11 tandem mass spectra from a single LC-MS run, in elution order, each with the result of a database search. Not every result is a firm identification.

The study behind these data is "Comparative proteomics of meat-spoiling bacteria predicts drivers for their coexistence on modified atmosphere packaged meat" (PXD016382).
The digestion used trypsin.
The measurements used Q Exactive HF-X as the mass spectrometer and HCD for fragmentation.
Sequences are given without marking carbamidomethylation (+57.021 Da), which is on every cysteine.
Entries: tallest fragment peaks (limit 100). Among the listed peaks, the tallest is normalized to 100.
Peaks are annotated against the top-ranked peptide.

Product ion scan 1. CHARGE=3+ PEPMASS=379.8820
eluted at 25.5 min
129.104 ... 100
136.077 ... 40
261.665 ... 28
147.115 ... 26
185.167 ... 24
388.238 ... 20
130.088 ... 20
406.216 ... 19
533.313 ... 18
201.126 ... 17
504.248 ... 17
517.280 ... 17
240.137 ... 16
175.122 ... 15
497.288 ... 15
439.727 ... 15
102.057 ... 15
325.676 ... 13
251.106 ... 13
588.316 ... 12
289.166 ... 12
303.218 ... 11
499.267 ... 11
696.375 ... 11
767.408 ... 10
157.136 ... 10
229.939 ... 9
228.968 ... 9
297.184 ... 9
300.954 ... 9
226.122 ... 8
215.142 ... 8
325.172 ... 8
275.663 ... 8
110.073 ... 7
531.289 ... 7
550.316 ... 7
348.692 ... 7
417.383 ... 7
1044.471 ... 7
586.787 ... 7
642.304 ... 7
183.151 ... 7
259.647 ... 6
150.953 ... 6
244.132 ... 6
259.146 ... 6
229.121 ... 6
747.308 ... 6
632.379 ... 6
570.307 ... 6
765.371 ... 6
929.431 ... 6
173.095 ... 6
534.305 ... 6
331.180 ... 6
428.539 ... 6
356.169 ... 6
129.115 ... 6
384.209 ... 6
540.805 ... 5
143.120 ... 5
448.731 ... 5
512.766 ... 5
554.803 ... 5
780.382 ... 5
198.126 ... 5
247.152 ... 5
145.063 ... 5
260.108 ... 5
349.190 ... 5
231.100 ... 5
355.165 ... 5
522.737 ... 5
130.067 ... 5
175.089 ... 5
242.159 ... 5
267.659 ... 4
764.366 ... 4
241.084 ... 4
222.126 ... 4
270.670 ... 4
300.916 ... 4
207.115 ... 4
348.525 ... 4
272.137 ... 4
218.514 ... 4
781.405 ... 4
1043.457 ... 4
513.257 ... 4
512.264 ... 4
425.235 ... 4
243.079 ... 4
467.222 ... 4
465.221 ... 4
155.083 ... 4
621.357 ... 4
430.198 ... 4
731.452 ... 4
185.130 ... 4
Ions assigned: none
Sequence: none found

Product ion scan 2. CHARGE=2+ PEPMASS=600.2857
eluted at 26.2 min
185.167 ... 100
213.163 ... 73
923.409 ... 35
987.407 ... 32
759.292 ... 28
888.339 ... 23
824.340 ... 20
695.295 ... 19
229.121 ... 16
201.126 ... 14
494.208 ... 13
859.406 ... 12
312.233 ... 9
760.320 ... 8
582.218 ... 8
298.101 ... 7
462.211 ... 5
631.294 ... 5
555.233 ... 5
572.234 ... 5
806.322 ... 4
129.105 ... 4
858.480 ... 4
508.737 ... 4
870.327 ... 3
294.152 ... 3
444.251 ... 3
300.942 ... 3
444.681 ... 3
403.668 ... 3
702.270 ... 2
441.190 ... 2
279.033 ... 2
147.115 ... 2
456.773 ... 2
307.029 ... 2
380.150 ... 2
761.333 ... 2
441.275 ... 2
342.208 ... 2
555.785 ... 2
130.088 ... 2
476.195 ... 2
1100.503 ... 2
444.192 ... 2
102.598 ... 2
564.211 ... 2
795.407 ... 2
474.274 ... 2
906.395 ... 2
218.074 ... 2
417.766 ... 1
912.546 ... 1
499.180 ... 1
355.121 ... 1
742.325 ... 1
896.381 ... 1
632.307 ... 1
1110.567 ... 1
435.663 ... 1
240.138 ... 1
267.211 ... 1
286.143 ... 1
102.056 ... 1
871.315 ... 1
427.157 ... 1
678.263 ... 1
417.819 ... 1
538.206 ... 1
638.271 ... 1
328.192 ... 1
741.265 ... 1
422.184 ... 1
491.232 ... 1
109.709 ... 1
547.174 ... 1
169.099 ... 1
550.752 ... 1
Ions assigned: 147.115 = y1; 441.190 = y3; 555.233 = y4; 702.270 = y5; 759.292 = y6; 380.150 = y6++; 888.339 = y7; 987.407 = y8; 494.208 = y8++; 1100.503 = y9; 550.752 = y9++; 213.163 = b2; 312.233 = b3; 441.275 = b4; 129.105 = y1-H2O; 130.088 = y1-NH3; 538.206 = y4-NH3; 638.271 = y5-CH4SO; 695.295 = y6-CH4SO; 824.340 = y7-CH4SO; 870.327 = y7-H2O; 871.315 = y7-NH3; 435.663 = y7-H2O++; 923.409 = y8-CH4SO; 462.211 = y8-CH4SO++; 185.167 = a2; 201.126 = VE-CO internal; 229.121 = VE internal; 286.143 = VEG internal; 342.208 = IVE internal; 102.056 = imm. E
Sequence: VIVEGM(ox)NMM(diox)K (prob. 55%); VIVEGM(ox)NM(diox)MK (prob. 35%)

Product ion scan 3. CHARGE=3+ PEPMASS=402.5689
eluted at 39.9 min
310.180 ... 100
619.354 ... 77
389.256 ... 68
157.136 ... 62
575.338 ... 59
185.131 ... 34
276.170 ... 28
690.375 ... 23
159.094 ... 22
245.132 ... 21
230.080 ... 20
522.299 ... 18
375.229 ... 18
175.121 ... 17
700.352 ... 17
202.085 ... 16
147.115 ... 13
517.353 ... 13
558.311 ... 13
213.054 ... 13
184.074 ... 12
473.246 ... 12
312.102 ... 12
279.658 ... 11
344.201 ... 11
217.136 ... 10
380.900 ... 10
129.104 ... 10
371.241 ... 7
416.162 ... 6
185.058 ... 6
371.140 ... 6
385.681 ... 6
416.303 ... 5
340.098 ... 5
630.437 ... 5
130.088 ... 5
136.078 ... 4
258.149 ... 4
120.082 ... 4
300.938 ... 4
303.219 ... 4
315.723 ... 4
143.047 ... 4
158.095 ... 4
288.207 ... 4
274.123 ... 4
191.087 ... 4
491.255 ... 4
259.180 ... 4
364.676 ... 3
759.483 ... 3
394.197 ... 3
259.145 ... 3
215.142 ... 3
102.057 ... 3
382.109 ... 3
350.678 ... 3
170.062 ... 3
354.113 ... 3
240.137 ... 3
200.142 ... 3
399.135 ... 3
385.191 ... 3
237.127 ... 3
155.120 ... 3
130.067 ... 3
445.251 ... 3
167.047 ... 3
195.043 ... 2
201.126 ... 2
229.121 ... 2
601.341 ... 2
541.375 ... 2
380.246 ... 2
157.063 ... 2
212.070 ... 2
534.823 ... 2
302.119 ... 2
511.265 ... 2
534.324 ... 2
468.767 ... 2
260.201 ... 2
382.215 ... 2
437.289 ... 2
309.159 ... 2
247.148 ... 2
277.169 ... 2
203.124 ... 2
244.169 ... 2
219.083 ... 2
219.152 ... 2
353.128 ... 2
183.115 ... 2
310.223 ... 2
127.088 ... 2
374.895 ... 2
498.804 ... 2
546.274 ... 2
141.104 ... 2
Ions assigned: 175.121 = y1; 303.219 = y2; 416.303 = y3; 517.353 = y4; 259.180 = y4++; 630.437 = y5; 315.723 = y5++; 759.483 = y6; 380.246 = y6++; 219.083 = b2; 158.095 = y1-NH3; 200.142 = y3-NH3++; 371.241 = y6-H2O++; 382.215 = b4-CH4SO; 191.087 = a2; 380.900 = precursor-CH4SO+++; 102.057 = imm. E
Sequence: M(ox)ANLEITLKR with an M+1 precursor (prob. 90%)

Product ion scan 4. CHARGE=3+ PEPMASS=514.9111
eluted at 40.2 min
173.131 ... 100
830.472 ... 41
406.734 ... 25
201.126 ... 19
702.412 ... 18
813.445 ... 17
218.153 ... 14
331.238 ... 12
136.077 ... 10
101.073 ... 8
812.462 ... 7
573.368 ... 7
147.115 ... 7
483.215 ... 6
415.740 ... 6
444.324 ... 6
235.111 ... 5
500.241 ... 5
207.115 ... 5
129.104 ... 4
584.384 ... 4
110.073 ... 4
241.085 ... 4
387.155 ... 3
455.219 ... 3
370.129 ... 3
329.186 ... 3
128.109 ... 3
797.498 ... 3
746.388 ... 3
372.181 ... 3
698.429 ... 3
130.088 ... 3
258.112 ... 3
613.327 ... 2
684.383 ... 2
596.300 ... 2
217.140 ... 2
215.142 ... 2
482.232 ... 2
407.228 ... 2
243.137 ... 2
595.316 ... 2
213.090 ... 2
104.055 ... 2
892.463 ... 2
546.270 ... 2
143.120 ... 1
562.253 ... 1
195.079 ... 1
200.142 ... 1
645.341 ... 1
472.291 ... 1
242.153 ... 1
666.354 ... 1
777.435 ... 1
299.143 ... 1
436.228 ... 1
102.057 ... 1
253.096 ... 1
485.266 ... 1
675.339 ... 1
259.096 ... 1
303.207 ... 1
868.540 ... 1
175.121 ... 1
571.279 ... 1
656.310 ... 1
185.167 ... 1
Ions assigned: 147.115 = y1; 436.228 = y4; 656.310 = y6; 259.096 = b2; 372.181 = b3; 129.104 = y1-H2O; 130.088 = y1-NH3; 241.085 = b2-H2O; 483.215 = b4-H2O; 102.057 = a1; 104.055 = imm. M; 110.073 = imm. H; 136.077 = imm. Y
Sequence: EEIEHFTGYGTMK with an M+1 precursor (prob. 75%); another sequence or form (prob. 25%)

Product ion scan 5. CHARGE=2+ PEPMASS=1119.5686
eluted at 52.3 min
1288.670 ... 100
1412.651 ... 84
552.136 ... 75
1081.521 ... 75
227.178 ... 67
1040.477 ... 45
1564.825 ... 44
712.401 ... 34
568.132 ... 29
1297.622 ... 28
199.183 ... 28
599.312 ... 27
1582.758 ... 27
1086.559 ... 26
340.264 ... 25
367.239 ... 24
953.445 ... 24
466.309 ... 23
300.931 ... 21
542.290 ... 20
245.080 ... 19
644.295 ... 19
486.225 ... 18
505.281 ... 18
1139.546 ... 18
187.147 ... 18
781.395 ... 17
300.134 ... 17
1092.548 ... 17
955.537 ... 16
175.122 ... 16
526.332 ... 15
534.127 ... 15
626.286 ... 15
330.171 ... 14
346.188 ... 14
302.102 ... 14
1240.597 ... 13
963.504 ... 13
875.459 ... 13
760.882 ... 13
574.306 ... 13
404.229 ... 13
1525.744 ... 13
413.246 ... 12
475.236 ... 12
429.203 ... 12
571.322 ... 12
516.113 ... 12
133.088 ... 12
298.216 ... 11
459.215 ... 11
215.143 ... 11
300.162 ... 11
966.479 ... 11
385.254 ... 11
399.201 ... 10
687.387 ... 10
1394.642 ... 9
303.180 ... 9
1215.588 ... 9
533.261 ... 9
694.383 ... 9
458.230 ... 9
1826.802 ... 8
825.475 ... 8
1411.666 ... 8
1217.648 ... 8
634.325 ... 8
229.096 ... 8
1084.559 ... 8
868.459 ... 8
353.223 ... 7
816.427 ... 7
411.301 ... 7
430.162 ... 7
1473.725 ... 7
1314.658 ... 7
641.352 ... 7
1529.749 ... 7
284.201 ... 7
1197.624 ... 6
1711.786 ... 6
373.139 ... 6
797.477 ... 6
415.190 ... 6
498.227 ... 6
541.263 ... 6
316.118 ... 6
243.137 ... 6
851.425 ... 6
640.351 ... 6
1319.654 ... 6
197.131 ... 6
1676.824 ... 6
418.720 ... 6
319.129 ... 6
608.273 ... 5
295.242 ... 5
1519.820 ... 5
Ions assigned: 175.122 = y1; 303.180 = y2; 404.229 = y3; 505.281 = y4; 634.325 = y5; 781.395 = y6; 953.445 = y8; 1040.477 = y9; 1139.546 = y10; 1240.597 = y11; 1297.622 = y12; 1412.651 = y13; 1525.744 = y14; 1582.758 = y15; 1711.786 = y16; 1826.802 = y17; 227.178 = b2; 340.264 = b3; 411.301 = b4; 526.332 = b5; 712.401 = b7; 825.475 = b8; 1394.642 = y13-H2O; 694.383 = b7-H2O; 199.183 = a2; 298.216 = LIA internal; 300.162 = IAD internal; 302.102 = DEG internal; 316.118 = ADE internal; 373.139 = ADEG internal; 413.246 = LIAD internal; 415.190 = DEGI internal; 429.203 = IADE internal
Sequence: ILIADEGIN(deam)GTVSGDFETTQR with an M+1 precursor (prob. 90%)

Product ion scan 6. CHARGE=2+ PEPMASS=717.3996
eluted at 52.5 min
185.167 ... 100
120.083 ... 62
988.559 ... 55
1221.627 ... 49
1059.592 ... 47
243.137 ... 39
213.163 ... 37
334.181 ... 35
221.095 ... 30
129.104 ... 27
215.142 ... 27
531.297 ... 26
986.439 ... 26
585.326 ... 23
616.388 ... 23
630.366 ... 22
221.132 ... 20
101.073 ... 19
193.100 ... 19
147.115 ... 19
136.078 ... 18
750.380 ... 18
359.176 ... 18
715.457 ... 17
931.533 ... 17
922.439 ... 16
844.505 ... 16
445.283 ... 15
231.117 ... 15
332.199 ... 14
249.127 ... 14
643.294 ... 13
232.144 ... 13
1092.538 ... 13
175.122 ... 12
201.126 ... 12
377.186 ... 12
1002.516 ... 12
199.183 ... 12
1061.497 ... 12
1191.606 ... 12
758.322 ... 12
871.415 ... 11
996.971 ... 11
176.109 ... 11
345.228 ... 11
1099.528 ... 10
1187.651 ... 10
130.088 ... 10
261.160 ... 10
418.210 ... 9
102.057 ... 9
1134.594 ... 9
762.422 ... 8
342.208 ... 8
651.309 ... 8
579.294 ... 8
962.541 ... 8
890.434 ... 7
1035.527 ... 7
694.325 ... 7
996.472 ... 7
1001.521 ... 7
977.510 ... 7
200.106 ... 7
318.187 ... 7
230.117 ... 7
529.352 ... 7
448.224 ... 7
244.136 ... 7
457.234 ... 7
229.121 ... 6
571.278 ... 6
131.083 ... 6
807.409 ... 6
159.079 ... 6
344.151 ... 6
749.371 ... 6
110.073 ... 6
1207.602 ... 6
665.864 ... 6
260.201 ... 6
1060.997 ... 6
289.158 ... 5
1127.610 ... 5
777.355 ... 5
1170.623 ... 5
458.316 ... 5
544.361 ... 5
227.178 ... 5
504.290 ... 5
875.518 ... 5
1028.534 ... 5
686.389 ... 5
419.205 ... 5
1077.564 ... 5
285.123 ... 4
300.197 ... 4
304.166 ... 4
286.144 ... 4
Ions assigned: 147.115 = y1; 261.160 = y2; 332.199 = y3; 445.283 = y4; 544.361 = y5; 762.422 = y6; 875.518 = y7; 962.541 = y8; 1077.564 = y9; 1134.594 = y10; 1221.627 = y11; 213.163 = b2; 300.197 = b3; 890.434 = b8; 129.104 = y1-H2O; 130.088 = y1-NH3; 244.136 = y2-NH3; 185.167 = a2
Sequence: VISGDSLW(diox)VIANK (prob. 90%)

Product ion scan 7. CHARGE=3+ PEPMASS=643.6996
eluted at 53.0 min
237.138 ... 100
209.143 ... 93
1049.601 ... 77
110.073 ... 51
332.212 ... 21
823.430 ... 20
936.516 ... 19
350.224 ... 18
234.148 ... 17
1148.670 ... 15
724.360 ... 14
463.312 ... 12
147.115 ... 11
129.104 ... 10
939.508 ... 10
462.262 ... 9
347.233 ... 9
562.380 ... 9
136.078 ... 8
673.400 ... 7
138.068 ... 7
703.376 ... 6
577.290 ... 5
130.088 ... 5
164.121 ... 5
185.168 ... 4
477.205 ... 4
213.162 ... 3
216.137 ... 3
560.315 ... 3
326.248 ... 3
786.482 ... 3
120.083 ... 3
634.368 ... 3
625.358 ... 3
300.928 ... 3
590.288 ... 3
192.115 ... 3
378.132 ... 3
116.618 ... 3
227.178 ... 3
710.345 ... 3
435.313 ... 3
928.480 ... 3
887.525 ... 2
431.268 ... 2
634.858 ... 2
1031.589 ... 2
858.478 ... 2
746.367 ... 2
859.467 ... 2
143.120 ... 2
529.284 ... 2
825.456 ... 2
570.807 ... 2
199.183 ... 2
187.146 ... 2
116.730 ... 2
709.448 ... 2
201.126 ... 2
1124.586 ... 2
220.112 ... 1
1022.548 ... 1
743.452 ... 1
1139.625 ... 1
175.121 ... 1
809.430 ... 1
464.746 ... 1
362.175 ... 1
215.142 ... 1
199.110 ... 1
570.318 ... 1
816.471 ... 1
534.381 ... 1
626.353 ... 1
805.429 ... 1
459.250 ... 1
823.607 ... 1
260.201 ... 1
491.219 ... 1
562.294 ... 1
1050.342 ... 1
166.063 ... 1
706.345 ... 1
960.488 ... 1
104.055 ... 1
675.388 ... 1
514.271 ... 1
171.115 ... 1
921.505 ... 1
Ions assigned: 147.115 = y1; 260.201 = y2; 431.268 = y4; 216.137 = y4++; 560.315 = y5; 673.400 = y6; 786.482 = y7; 887.525 = y8; 858.478 = y15++; 213.162 = b2; 928.480 = b8; 464.746 = b8++; 129.104 = y1-H2O; 130.088 = y1-NH3; 1124.586 = b10-H2O; 185.168 = a2
Sequence: IVKEDEVDLTIIEGNIK with an M+1 precursor (prob. 90%)

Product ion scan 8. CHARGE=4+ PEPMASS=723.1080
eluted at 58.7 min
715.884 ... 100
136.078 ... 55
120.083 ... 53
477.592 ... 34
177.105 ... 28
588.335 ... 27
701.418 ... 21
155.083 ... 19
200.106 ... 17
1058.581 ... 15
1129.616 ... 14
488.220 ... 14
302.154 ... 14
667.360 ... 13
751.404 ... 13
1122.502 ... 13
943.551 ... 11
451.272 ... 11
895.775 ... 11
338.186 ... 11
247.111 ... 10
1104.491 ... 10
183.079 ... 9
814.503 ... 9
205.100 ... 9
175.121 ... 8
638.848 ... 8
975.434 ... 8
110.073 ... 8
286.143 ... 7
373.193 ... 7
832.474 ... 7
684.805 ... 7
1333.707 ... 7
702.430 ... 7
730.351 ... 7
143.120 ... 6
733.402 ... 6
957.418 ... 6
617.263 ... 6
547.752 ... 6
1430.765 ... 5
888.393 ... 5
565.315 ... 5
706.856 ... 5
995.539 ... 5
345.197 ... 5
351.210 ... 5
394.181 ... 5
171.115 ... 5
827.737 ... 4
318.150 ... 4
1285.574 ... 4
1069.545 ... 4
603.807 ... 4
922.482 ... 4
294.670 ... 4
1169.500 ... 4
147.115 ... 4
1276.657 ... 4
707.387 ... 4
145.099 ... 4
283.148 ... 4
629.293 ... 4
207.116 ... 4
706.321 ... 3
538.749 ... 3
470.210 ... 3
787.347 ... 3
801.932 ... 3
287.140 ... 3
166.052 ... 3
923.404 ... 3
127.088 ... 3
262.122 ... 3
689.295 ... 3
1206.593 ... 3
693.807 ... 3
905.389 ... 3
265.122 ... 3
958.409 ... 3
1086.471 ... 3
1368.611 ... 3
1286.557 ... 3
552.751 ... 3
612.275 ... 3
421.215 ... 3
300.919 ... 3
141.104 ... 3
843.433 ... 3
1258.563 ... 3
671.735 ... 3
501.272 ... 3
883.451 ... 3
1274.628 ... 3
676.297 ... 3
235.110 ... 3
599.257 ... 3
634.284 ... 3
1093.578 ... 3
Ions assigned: 175.121 = y1; 338.186 = y2; 451.272 = y3; 588.335 = y4; 294.670 = y4++; 701.418 = y5; 351.210 = y5++; 814.503 = y6; 943.551 = y7; 1058.581 = y8; 1129.616 = y9; 565.315 = y9++; 638.848 = y10++; 1333.707 = y11; 667.360 = y11++; 1430.765 = y12; 715.884 = y12++; 477.592 = y12+++; 751.404 = y13++; 501.272 = y13+++; 801.932 = y14++; 883.451 = y15++; 200.106 = b2; 287.140 = b3; 787.347 = b7; 394.181 = b7++; 888.393 = b8; 975.434 = b9; 488.220 = b9++; 1122.502 = b10; 1285.574 = b11; 693.807 = b12++; 183.079 = b2-NH3; 957.418 = b9-H2O; 958.409 = b9-NH3; 1104.491 = b10-H2O; 552.751 = b10-H2O++; 634.284 = b11-H2O++; 1368.611 = b12-H2O; 684.805 = b12-H2O++; 127.088 = PG-CO internal; 155.083 = PG internal; 177.105 = GF-CO internal; 205.100 = GF internal; 207.116 = SF-CO internal; 235.110 = SF internal; 247.111 = YT-H2O internal; 265.122 = YT internal; 302.154 = PGF internal; 373.193 = APGF internal; 617.263 = PGFADE internal; 110.073 = imm. H; 120.083 = imm. F; 136.078 = imm. Y
Sequence: AQSFSHETSFYTAPGFADEIIHLYR with an M+2 precursor (prob. 99%)

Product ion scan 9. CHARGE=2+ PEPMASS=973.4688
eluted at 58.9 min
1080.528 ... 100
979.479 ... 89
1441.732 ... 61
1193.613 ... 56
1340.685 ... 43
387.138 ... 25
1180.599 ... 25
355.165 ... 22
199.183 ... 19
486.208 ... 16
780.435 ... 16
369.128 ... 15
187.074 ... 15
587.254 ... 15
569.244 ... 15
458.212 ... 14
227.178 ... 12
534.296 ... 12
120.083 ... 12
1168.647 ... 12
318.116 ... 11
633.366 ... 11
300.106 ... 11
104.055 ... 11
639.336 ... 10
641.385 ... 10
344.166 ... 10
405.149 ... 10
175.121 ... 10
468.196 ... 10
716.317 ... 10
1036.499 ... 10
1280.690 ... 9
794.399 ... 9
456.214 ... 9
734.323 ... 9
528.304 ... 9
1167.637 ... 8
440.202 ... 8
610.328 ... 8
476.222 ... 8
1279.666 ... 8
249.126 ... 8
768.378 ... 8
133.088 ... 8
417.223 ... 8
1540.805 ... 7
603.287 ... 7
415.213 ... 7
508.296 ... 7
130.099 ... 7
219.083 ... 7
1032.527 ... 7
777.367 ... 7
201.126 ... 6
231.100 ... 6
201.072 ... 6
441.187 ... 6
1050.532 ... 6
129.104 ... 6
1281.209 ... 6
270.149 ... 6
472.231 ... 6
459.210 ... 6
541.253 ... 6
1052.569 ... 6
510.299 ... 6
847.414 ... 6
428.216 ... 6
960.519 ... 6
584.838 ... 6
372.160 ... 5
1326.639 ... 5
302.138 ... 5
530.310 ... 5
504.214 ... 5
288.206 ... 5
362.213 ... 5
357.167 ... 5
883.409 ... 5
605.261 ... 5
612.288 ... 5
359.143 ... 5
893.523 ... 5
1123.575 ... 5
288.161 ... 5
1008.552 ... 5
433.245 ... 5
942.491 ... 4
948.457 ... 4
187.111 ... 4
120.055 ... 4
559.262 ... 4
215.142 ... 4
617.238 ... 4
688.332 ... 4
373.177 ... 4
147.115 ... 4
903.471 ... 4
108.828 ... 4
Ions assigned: 175.121 = y1; 288.206 = y2; 508.296 = y4; 639.336 = y5; 768.378 = y6; 979.479 = y8; 1080.528 = y9; 1193.613 = y10; 1340.685 = y11; 1441.732 = y12; 1540.805 = y13; 187.074 = b2; 318.116 = b3; 405.149 = b4; 504.214 = b5; 300.106 = b3-H2O; 387.138 = b4-H2O; 486.208 = b5-H2O; 587.254 = b6-H2O; 734.323 = b7-H2O; 847.414 = b8-H2O; 948.457 = b9-H2O; 476.222 = a5; 187.111 = SV internal; 201.072 = MS-H2O internal; 201.126 = VT internal; 215.142 = IT internal; 219.083 = MS internal; 249.126 = TF internal; 270.149 = SVT-H2O internal; 288.161 = SVT internal; 362.213 = TFI internal; 104.055 = imm. M; 120.083 = imm. F
Sequence: EGMSVTFITPNEMGYLR with an M+1 precursor (prob. 90%)

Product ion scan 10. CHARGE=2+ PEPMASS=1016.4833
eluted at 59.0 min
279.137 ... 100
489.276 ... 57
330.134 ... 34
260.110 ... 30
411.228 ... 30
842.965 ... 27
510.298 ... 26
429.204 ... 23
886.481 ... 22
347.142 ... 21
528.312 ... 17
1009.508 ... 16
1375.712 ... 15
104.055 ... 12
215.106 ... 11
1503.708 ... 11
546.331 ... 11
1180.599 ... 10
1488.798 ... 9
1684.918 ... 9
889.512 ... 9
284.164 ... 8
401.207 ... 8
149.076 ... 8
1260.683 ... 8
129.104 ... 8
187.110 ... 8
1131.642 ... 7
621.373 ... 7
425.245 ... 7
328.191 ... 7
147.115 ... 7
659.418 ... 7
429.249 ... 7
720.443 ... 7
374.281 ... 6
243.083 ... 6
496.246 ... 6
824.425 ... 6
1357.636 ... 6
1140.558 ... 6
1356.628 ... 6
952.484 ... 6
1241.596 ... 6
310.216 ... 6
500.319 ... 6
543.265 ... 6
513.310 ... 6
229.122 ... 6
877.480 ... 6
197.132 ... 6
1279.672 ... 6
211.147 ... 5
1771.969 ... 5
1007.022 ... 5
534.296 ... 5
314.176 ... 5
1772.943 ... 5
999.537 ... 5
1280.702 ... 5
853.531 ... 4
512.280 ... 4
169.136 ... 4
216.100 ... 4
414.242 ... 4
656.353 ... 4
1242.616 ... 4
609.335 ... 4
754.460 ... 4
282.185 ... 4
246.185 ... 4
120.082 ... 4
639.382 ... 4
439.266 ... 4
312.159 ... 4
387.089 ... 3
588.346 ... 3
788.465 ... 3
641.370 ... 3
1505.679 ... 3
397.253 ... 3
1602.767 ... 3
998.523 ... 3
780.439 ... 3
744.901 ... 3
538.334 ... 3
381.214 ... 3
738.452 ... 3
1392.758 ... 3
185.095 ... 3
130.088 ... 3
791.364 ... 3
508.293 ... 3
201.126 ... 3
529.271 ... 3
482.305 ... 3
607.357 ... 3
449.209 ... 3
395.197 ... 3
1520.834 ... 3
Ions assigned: 147.115 = y1; 496.246 = y4; 609.335 = y5; 824.425 = y7; 952.484 = y9; 1009.508 = y10; 1140.558 = y11; 1241.596 = y12; 1356.628 = y13; 1503.708 = y14; 1602.767 = y15; 215.106 = b2; 330.134 = b3; 429.204 = b4; 129.104 = y1-H2O; 130.088 = y1-NH3; 187.110 = a2; 401.207 = a4; 104.055 = imm. M; 120.082 = imm. F; 1357.636 = y13 M+1
Sequence: DVDVVFDTMGGASQIDSFK with an M+1 precursor (prob. 99%)

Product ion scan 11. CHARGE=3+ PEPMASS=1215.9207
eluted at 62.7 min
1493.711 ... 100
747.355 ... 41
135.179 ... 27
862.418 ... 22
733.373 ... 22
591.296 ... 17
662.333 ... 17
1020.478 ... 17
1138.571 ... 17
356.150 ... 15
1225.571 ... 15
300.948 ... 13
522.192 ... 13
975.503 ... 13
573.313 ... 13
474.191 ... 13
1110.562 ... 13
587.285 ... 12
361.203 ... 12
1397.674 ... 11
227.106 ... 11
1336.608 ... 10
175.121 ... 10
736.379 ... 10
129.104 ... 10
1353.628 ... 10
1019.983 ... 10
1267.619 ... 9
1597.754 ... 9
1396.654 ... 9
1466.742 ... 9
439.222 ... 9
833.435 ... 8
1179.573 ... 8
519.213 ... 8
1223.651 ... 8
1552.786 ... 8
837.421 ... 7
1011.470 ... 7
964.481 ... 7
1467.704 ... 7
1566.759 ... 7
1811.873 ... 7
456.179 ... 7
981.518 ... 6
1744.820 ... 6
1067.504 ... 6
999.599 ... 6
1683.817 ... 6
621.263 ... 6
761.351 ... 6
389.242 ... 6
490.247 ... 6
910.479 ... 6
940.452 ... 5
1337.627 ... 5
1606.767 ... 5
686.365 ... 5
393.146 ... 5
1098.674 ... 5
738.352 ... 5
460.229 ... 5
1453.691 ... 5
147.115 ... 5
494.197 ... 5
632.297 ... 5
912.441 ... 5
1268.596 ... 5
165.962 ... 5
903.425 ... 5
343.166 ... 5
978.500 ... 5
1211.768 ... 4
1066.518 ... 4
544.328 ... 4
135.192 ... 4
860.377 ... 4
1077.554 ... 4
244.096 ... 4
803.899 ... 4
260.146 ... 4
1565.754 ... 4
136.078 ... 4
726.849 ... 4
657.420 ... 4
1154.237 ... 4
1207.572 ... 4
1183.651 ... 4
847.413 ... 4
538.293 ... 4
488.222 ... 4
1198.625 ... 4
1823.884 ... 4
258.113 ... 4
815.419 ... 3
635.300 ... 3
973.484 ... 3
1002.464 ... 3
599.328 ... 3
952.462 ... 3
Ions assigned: 175.121 = y1; 361.203 = y2; 490.247 = y3; 591.296 = y4; 662.333 = y5; 733.373 = y6; 862.418 = y7; 975.503 = y8; 1138.571 = y9; 1267.619 = y10; 1396.654 = y11; 1493.711 = y12; 747.355 = y12++; 803.899 = y13++; 260.146 = b2; 460.229 = b4; 573.313 = b5; 736.379 = b6; 837.421 = b7; 1179.573 = b10; 726.849 = b13++; 1565.754 = b14; 847.413 = b15++; 1019.983 = b18++; 738.352 = y12-H2O++; 903.425 = b16-NH3++; 1011.470 = b18-NH3++; 1067.504 = b19-H2O++; 227.106 = PE internal; 258.113 = QE internal; 343.166 = NDL internal; 356.150 = PEE internal; 474.191 = QETD internal; 488.222 = ATEW internal; 494.197 = YTND internal; 519.213 = PEEY internal; 632.297 = PEEYL internal; 136.078 = imm. Y; 1020.478 = b18++ M+1; 1566.759 = b14 M+1
Sequence: MKAEIYTNDLGTDIQETDIPEEYLEAATEWR with an M+1 precursor (prob. 95%)